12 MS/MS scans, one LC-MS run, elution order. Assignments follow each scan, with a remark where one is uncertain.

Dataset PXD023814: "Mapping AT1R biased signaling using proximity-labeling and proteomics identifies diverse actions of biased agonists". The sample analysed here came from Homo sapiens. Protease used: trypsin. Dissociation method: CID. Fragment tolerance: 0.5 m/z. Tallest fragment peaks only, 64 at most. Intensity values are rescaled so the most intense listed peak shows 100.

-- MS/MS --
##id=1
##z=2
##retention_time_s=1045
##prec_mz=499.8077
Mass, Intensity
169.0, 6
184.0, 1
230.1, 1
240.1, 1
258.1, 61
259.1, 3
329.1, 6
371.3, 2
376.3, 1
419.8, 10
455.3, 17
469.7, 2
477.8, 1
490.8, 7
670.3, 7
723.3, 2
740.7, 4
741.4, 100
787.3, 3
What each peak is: y3 (258.1), b5 (741.4), y3-H2O (240.1), precursor-H2O++ (490.8)
Candidate: (+229.16)-VVEIAPAA (prob. 0.80); alternatively something else (prob. 0.20)
Observed mass: 997.601 Da

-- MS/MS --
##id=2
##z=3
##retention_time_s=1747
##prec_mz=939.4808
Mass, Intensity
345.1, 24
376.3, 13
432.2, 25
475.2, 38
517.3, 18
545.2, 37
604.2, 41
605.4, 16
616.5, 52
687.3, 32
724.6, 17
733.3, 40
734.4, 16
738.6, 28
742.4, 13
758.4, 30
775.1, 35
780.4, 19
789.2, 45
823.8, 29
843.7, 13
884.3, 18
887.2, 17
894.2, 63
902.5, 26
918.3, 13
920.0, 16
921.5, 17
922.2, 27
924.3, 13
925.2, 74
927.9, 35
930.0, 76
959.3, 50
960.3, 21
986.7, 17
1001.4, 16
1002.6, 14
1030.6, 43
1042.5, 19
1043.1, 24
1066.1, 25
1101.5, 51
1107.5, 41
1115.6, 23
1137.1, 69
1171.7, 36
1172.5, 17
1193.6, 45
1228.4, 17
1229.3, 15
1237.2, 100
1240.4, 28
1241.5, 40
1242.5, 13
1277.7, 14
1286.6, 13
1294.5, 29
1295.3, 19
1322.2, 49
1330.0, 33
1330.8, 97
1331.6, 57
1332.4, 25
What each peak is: no assignments
Candidate: no peptide assigned
Observed mass: 2815.421 Da

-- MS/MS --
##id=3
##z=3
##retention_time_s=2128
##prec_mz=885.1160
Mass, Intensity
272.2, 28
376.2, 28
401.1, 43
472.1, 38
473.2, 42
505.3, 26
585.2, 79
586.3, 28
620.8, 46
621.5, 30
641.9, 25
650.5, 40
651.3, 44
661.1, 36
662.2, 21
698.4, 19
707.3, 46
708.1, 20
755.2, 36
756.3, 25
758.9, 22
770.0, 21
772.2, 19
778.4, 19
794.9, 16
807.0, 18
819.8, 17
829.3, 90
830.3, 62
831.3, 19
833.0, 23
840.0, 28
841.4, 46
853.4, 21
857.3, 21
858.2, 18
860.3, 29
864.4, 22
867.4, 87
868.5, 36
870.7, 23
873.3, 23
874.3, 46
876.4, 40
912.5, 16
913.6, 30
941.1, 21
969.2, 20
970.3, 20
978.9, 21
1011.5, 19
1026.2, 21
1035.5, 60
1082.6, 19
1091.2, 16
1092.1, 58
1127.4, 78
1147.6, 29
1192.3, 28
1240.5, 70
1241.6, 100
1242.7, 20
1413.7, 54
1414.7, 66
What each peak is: y2 (272.2), y3 (401.1), y4 (472.1), y5 (585.2), y7 (755.2), y11 (1240.5), y11++ (620.8), y14++ (770.0), y16++ (864.4), y17++ (912.5), b11++ (650.5), b12 (1413.7), b12++ (707.3), b15++ (857.3), b17++ (978.9), b20++ (1127.4), y9-NH3 (1011.5), b11-H2O++ (641.9), b19-H2O++ (1082.6), y6 or b12-H2O++ (698.4), y5 isotope (586.3)
Candidate: (+229.16)-ESN(+0.98)TPAPSTQGLPDSWGIIAEPR (prob. 0.80); alternatively (+229.16)-ESNTPAPSTQ(+0.98)GLPDSWGIIAEPR (prob. 0.10)
The fragments leave the site open.
Taxon: Homo sapiens; Observed mass: 2652.326 Da

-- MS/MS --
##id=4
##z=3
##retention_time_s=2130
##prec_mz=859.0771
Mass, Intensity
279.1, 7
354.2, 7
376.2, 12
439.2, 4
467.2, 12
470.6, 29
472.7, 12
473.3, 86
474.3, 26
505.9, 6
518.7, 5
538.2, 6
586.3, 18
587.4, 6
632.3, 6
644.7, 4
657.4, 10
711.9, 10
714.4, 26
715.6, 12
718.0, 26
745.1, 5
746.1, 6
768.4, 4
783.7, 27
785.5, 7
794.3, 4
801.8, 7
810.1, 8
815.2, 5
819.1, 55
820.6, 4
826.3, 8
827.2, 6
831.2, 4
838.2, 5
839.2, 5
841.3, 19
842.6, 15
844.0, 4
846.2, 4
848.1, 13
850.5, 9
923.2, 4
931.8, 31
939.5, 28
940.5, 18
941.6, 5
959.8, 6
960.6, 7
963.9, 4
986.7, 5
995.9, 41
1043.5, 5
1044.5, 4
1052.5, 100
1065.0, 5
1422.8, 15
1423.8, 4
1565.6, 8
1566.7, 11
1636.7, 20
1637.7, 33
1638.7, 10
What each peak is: y1 (376.2), y2 (473.3), y3 (586.3), y4 (657.4), y5 (714.4), y6 (785.5), y8 (939.5), y8++ (470.6), y9++ (505.9), b10++ (718.0), b11 (1565.6), b12 (1636.7), b12++ (819.1), b15++ (931.8), b16++ (959.8), b17++ (995.9), y6-NH3 (768.4), b12-H2O++ (810.1), b11++ or y13-NH3++ (783.7), y2 isotope (474.3), y3 isotope (587.4), y5 isotope (715.6), y8 isotope (940.5)
Candidate: (+229.16)-DN(+0.98)DSESDYMFMAPGAGAIPK(+229.16) (prob. 0.75); alternatively something else (prob. 0.25)
Observed mass: 2574.209 Da

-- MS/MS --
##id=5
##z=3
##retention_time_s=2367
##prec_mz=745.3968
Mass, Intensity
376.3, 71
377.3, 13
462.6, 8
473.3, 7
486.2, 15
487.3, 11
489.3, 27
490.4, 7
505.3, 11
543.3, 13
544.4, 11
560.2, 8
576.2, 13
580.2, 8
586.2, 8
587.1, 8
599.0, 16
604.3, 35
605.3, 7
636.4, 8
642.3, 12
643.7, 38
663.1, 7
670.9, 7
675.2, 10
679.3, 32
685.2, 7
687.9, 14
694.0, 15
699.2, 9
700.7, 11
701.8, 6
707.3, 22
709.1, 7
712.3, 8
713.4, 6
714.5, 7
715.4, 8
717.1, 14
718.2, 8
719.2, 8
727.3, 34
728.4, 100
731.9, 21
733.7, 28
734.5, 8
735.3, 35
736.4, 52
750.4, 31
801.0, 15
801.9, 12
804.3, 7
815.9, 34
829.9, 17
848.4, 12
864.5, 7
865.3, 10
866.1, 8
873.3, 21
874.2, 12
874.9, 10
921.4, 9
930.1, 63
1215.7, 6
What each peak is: y1 (376.3), y2 (489.3), y3 (604.3), y4 (735.3), y5 (848.4), b3 (560.2), b8++ (580.2), b10++ (694.0), b11++ (750.4), b12++ (815.9), b13++ (873.3), b14++ (930.1), y3-H2O (586.2), b3-NH3 (543.3), b13-H2O++ (864.5), y1 isotope (377.3), y2 isotope (490.4), y3 isotope (605.3)
Candidate: (+229.16)-SN(+0.98)QQLENDLNLMDIK(+229.16) (prob. 0.65); alternatively (+229.16)-SNQ(+0.98)QLENDLNLMDIK(+229.16) (prob. 0.20)
The fragments leave the site open.
Taxon: Homo sapiens; Observed mass: 2233.169 Da

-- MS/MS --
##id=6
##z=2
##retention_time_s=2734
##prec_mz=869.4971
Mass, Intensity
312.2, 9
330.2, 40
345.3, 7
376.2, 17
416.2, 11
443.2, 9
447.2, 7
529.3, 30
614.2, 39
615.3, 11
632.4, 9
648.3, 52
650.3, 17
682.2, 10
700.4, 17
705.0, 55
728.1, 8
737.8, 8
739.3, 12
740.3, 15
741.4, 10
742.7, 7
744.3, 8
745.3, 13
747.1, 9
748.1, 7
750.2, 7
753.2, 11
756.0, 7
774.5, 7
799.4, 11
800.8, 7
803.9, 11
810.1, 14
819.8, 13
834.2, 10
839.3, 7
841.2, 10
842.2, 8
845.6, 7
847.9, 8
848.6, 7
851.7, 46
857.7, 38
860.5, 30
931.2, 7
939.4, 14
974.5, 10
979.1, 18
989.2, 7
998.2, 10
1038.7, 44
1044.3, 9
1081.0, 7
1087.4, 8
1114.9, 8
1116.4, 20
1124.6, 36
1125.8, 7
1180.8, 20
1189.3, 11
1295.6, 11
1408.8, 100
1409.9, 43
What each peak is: y3 (330.2), y4 (443.2), y6 (700.4), y7 (799.4), y10 (1124.6), b4 (614.2), b8 (1038.7), b10 (1295.6), b11 (1408.8), y3-H2O (312.2), precursor-H2O++ (860.5), b4 isotope (615.3), y10 isotope (1125.8), b11 isotope (1409.9)
Candidate: (+229.16)-STPVPEVVQELPLT (prob. 0.80); alternatively something else (prob. 0.20)
Observed mass: 1736.980 Da

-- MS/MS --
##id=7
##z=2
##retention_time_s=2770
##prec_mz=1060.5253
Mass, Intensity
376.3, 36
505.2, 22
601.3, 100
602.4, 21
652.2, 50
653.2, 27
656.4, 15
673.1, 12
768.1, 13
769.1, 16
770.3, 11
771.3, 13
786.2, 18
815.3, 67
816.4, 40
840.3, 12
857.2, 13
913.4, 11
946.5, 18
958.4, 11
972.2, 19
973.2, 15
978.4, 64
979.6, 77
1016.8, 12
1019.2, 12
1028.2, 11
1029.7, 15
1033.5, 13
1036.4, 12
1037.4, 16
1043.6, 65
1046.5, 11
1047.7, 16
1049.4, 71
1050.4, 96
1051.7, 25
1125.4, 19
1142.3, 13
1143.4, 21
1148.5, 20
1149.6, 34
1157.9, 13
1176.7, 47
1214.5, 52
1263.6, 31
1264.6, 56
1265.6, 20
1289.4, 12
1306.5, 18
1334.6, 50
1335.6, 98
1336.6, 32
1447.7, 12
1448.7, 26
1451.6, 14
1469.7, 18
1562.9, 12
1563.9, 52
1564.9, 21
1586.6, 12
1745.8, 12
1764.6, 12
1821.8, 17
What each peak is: y1 (376.3), y2 (505.2), y3 (652.2), y4 (815.3), y5 (978.4), y6 (1049.4), y7 (1148.5), y8 (1263.6), y9 (1334.6), y10 (1447.7), b6 (673.1), b7 (786.2), b8 (857.2), b9 (972.2), b11 (1142.3), b7-NH3 (769.1), b8-NH3 (840.3), b11-NH3 (1125.4), b13-NH3 (1451.6), precursor-H2O++ (1051.7), y3 isotope (653.2), y4 isotope (816.4)
Candidate: TQNDVDIADVAYYFEK(+229.16) (prob. 0.99)
Mass error: +2.3 ppm; Taxon: Homo sapiens; Observed mass: 2119.036 Da

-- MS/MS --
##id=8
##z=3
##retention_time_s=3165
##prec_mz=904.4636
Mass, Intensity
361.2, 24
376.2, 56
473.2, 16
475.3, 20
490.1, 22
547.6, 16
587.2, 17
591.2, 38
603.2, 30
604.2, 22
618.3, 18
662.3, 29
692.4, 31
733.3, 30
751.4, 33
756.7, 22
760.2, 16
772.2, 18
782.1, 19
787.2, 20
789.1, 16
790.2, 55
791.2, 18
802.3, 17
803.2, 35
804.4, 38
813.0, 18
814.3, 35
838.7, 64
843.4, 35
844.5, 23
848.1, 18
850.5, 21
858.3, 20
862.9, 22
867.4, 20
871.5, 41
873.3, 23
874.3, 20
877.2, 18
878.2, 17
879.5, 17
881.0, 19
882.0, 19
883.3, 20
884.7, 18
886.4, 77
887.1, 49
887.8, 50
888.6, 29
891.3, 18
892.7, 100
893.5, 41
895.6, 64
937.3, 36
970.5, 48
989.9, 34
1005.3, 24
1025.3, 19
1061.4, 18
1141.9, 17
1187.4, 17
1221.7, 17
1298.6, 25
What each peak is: y3 (361.2), y4 (490.1), y5 (591.2), y6 (662.3), y7 (733.3), y8 (790.2), y9 (937.3), b8 (970.5), b12++ (692.4), b13++ (756.7), b14++ (838.7), b15++ (887.8), b17++ (989.9), b18++ (1025.3), b19++ (1061.4), b6 or y15++ (814.3), y16++ or b7 (871.5), y8 isotope (791.2)
Candidate: (+229.16)-AADLDVGVN(+0.98)GQIEYVFGAATESVR (prob. 0.80); alternatively (+229.16)-AADLDVGVNGQ(+0.98)IEYVFGAATESVR (prob. 0.05)
Taxon: Homo sapiens; Observed mass: 2710.369 Da

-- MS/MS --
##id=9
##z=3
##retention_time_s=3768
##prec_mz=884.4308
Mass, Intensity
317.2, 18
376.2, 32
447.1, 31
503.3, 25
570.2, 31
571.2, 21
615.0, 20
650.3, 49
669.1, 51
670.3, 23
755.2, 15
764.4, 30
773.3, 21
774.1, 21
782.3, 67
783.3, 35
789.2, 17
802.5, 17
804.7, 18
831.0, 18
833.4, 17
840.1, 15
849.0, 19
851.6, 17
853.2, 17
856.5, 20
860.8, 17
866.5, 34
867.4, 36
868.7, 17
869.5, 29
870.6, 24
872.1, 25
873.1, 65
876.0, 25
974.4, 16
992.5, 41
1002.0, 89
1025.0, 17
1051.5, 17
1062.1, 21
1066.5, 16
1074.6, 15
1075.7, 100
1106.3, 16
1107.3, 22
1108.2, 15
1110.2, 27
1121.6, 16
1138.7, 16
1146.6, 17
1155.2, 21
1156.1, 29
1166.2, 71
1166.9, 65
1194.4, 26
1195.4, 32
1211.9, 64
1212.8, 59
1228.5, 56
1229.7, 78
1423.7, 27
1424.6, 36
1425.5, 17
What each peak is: y4 (503.3), y5 (650.3), y9 (1106.3), y12 (1423.7), b1 (317.2), b4 (570.2), b5 (669.1), b6 (782.3), b7 (869.5), b10 (1228.5), b13++ (773.3), b14++ (831.0), b17++ (1002.0), b19++ (1155.2), b20++ (1211.9), y8-NH3 (974.4), b17-H2O++ (992.5), b13-H2O++ or b6-H2O (764.4), b5 isotope (670.3), b6 isotope (783.3)
Candidate: (+229.16)-SPGVVISDDEPGYDLDLFC(+57.02)IPN (prob. 0.90)
Mass error: +1.1 ppm; Taxon: Homo sapiens; Observed mass: 2650.271 Da

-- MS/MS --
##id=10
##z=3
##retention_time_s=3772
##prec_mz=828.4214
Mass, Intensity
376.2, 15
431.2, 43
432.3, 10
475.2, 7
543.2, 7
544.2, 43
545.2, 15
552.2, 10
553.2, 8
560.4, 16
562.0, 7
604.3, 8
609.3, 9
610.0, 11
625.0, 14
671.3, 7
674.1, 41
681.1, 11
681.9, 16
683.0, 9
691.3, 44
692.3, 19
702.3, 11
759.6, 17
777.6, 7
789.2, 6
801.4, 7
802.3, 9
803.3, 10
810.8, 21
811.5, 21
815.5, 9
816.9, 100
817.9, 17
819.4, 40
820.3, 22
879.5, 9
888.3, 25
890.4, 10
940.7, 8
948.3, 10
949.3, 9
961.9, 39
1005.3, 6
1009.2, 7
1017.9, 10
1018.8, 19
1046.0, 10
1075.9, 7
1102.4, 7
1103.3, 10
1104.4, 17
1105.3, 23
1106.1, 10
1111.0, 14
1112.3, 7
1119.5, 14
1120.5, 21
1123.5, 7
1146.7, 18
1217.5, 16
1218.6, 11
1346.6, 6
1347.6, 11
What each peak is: y1 (376.2), y4++ (431.2), y15+++ (671.3), b5 (801.4), b10 (1347.6), b10++ (674.1), b15++ (961.9), y2-H2O (544.2), y2-H2O isotope (545.2)
Candidate: (+229.16)-GWLQSSDHGQTSSLWWK(+229.16) + a sodium ion in place of a proton (+21.982 Da) (site open) (prob. 0.55); alternatively something else (prob. 0.45)
Observed mass: 2482.242 Da

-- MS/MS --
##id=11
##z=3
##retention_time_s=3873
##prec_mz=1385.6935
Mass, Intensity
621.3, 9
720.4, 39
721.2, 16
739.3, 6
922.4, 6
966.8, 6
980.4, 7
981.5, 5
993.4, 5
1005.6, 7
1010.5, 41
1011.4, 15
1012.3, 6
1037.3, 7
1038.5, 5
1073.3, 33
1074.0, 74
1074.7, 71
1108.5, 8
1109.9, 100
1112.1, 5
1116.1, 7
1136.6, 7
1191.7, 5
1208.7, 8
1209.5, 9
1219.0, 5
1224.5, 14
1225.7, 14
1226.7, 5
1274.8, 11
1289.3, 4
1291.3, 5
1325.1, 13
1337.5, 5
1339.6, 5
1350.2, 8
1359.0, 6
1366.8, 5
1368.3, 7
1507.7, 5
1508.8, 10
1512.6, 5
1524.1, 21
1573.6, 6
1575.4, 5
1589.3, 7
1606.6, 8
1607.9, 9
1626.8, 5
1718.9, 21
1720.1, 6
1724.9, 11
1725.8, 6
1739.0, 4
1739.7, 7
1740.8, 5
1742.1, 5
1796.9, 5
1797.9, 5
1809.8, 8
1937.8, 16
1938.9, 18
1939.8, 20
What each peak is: y7 (1010.5), y9 (1224.5), y10 (1337.5), y18++ (1074.0), y21++ (1209.5), y22++ (1274.8), b3 (621.3), b4 (720.4), b6 (980.4), b11 (1507.7), b12 (1606.6), b15 (1937.8), y7-NH3 (993.4), y8 or b7 (1109.9), b4 isotope (721.2), b6 isotope (981.5), y7 isotope (1011.4), b15 isotope (1938.9)
Candidate: (+229.16)-NYNVPYEPDSVVMAEAPPGVETDLIDVGFTDDVK(+229.16) selected as M+1 (prob. 0.75); alternatively (+229.16)-N(+0.98)YNVPYEPDSVVMAEAPPGVETDLIDVGFTDDVK(+229.16) (prob. 0.10); alternatively (+229.16)-NYN(+0.98)VPYEPDSVVMAEAPPGVETDLIDVGFTDDVK(+229.16) (prob. 0.05)
The 1 Da shift has two readings: isotope or deamidation.
Taxon: Homo sapiens; Observed mass: 4154.059 Da (M+1 peak)

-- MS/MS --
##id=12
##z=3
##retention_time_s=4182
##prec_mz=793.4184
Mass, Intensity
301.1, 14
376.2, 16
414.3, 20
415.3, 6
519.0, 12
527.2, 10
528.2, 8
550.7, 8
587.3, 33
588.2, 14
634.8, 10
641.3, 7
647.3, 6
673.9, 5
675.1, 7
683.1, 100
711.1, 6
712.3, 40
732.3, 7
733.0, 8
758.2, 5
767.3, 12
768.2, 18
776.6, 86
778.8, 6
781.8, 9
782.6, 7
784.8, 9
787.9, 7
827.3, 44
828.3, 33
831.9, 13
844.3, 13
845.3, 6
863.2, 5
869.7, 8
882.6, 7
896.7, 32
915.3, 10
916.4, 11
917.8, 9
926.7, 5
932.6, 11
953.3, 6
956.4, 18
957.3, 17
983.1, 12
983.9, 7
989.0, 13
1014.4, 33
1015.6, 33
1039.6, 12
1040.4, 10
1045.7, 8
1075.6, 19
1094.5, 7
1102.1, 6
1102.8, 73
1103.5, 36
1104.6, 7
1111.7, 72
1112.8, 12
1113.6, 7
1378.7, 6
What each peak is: y5 (587.3), y8 (844.3), y9 (915.3), y10 (1014.4), y15++ (776.6), y19++ (983.1), y20++ (1039.6), b1 (301.1), b2 (414.3), b3 (527.2), b4 (641.3), b5 (712.3), b6 (827.3), b11++ (683.1), b12++ (732.3), b15++ (831.9), b16++ (896.7), b20++ (1102.8), y15-H2O++ (767.3), b11-H2O++ (673.9), b13++ or y15-NH3++ (768.2), y18-NH3++ or y18-H2O++ (917.8), b2 isotope (415.3), y5 isotope (588.2), y8 isotope (845.3)
Candidate: (+229.16)-ALINADELASDVAGAEALLDR + a sodium ion in place of a proton (+21.982 Da) (site open) (prob. 0.90)
Taxon: Homo sapiens; Observed mass: 2377.233 Da